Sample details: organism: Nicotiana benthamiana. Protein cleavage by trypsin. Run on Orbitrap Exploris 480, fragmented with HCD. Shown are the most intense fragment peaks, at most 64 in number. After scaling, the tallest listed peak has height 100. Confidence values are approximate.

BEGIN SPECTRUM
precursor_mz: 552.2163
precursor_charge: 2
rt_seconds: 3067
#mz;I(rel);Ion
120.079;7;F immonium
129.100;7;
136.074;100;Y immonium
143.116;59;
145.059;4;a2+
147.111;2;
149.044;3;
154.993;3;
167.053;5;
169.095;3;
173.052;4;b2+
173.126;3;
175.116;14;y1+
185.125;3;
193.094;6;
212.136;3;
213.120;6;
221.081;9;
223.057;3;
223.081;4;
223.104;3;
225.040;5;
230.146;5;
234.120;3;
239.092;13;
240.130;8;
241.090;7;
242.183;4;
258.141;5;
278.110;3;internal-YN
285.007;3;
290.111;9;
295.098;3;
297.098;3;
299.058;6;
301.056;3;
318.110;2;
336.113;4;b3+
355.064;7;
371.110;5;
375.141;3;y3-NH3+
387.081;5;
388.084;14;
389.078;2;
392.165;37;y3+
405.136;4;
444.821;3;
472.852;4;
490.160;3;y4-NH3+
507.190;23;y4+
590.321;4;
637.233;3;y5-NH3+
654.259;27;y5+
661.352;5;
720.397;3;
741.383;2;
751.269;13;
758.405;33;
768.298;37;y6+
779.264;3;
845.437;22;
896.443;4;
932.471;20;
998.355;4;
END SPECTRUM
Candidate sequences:
1. DGYNFDGC[Carbamidomethyl]R (prob. 99%)
Formula: C45H62N14O17S | Calculated monoisotopic mass: 1102.4138 Da | Precursor error: +3.8 ppm | Backbone bonds with an ion: 6 of 8 | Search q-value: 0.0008 | Stretches of unproven order: D1-G2, G7-C8